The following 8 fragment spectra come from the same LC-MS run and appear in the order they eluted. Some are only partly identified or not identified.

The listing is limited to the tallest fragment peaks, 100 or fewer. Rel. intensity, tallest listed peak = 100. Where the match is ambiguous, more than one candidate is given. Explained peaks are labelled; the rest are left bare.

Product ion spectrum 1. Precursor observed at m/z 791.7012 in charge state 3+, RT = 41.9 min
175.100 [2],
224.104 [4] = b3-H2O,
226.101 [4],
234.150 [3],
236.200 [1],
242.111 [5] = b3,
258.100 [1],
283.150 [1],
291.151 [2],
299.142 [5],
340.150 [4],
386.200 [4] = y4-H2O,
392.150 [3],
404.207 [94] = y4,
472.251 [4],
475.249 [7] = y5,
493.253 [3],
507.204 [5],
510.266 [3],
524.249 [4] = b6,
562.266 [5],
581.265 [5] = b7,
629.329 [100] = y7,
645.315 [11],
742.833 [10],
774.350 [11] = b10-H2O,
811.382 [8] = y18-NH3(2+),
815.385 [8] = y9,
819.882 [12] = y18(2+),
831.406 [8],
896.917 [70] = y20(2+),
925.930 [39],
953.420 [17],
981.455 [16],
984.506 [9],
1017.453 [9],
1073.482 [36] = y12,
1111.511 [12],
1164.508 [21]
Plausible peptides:
  GPSGPQGPGGP(ox)P(ox)GPKGNSGEPGAP(ox)GSK, probability 15%
  GPSGPQGPGGPP(ox)GP(ox)KGNSGEPGAP(ox)GSK, probability 15%
  GPSGPQGP(ox)GGPP(ox)GPKGNSGEPGAP(ox)GSK, probability 5%
Too few site-determining ions to place the modification firmly.

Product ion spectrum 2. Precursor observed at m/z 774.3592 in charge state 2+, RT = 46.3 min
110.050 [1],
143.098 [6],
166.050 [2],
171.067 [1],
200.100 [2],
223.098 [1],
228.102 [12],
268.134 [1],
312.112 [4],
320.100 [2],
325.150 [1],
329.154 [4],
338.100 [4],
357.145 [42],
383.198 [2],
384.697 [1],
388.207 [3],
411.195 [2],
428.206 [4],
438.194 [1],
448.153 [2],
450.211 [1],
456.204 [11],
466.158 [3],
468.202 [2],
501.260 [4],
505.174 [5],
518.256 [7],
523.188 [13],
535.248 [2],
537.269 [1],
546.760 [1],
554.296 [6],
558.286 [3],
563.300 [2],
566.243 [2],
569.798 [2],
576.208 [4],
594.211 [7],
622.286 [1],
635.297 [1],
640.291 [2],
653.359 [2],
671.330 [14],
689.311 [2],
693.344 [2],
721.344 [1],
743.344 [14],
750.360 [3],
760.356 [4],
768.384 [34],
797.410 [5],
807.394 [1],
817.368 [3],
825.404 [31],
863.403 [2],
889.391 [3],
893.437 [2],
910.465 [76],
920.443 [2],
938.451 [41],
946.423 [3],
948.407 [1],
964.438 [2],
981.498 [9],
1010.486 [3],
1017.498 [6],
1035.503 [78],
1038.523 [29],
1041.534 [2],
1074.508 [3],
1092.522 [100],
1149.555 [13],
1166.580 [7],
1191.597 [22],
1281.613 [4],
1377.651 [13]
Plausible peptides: none found

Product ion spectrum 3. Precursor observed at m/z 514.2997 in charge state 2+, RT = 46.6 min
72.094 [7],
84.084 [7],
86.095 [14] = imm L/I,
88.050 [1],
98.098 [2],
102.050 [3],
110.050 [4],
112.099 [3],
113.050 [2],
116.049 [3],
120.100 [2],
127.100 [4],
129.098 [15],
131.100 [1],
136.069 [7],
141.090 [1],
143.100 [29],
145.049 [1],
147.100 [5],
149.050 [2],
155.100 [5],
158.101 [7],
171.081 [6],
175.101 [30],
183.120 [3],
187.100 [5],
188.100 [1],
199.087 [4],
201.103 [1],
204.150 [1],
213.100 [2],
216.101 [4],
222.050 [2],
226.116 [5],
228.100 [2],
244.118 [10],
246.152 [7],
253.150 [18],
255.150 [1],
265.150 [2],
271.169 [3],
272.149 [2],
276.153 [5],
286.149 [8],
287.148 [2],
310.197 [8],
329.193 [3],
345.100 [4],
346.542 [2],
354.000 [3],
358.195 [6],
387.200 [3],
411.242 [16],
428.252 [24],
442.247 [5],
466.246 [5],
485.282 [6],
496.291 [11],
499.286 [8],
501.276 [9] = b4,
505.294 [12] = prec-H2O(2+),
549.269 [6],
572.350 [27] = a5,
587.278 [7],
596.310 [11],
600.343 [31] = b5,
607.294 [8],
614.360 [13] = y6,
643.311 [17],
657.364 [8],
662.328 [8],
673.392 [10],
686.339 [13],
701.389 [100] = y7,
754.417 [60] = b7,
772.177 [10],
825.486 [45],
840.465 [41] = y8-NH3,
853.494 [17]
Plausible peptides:
  (cam)-LRSSVPGVR, probability 60%

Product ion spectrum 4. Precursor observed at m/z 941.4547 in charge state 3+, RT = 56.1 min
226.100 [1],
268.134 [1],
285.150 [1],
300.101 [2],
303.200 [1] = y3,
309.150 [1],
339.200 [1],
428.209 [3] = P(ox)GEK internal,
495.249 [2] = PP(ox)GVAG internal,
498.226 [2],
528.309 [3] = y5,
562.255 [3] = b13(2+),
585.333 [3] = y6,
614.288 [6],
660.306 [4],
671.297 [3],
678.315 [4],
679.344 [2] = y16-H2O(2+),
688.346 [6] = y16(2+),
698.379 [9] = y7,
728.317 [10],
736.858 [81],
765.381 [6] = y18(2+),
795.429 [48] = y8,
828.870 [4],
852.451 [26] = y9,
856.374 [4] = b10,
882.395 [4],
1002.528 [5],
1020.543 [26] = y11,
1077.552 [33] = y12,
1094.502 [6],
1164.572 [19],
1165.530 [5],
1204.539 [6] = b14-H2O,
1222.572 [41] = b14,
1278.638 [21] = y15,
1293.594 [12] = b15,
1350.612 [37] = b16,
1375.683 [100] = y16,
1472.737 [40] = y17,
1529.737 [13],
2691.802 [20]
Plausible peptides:
  GAP(ox)GEKGEGGPP(ox)GVAGPPGGSGPAGPP(ox)GPQGVK, probability 35%

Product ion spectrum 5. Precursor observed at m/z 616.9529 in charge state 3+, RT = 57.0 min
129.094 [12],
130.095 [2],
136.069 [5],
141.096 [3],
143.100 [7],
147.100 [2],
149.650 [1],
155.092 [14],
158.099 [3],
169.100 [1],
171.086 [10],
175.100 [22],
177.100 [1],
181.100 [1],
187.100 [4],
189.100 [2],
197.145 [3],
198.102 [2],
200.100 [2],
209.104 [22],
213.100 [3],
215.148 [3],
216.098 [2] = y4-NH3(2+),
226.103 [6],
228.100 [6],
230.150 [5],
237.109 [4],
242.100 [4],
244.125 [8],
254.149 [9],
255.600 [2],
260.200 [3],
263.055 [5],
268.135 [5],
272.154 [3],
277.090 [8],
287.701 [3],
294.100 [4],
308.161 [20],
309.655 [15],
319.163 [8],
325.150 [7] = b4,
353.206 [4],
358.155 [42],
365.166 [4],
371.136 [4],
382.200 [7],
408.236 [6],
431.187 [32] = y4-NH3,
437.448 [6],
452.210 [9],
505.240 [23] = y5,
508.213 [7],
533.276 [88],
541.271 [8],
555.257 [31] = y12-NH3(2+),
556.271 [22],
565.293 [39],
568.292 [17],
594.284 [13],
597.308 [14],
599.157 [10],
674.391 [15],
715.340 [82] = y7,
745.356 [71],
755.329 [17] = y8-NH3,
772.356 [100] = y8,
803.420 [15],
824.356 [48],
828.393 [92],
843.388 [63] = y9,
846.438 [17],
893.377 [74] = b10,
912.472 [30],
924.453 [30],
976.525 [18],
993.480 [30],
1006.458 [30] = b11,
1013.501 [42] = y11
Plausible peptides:
  GPP(ox)GPM(ox)GPP(ox)GLAGPP(ox)GESGR, probability 15%
  GPP(ox)GP(ox)MGPP(ox)GLAGPP(ox)GESGR, probability 10%
  GPP(ox)GPMGP(ox)P(ox)GLAGPP(ox)GESGR, probability 10%
Too few site-determining ions to place the modification firmly.

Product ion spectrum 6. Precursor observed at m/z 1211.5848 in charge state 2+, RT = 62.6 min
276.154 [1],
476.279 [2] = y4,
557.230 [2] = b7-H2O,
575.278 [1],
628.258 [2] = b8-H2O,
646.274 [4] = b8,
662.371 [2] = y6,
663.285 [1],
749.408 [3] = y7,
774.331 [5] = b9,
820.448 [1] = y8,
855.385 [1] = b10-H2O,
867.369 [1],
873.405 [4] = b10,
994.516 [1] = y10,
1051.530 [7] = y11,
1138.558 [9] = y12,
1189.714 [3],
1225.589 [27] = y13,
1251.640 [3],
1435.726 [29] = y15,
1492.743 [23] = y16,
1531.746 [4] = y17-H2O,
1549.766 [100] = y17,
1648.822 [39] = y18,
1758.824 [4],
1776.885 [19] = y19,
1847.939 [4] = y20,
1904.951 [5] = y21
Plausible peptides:
  (cam)-ASASGSGAQVGGPISSGSSASSVTVTR, probability 50%

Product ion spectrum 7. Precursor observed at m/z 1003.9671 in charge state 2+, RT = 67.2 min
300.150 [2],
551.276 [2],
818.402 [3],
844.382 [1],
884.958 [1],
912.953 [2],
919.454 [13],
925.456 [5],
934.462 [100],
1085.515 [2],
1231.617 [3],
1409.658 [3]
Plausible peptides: unknown

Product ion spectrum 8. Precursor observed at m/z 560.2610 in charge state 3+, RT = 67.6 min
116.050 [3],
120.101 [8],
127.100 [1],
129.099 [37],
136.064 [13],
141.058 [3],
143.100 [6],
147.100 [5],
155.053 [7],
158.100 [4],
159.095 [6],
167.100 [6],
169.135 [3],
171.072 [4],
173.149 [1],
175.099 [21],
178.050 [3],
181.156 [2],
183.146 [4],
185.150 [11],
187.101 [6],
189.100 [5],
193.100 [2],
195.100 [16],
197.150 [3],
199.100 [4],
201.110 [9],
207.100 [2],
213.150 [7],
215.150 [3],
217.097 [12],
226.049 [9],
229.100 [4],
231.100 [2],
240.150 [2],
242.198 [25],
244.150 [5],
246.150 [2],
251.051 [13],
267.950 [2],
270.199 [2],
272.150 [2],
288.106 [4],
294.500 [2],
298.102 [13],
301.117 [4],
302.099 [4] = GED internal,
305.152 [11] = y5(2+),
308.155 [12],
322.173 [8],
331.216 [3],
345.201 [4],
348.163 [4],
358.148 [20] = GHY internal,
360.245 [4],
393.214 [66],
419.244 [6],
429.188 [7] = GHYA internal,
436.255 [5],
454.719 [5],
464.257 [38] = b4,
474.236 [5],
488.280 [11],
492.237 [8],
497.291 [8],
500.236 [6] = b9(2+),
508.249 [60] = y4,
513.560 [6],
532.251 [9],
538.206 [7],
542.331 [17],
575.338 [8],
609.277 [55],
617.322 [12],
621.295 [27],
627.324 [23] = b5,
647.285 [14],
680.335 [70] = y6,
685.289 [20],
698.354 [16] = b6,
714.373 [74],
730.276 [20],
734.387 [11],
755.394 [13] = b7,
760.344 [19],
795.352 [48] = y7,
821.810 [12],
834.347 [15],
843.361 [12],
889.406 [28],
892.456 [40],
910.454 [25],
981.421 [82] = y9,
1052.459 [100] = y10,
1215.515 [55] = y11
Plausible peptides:
  (cam)-VIGHYAGEDATDAFR, probability 45%
  VIGH(cam)YAGEDATDAFR, probability 25%
Too few site-determining ions to place the modification firmly.

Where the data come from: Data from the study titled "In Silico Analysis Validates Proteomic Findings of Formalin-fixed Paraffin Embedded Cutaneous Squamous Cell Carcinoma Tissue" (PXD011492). The specimen is from Homo sapiens. Recorded for this sample: material: skin tissue, formalin-fixed paraffin-embedded, laser-capture microdissected; clinical group: cutaneous squamous cell carcinoma tumor. Proteins were digested with trypsin. The data come from LTQ Orbitrap.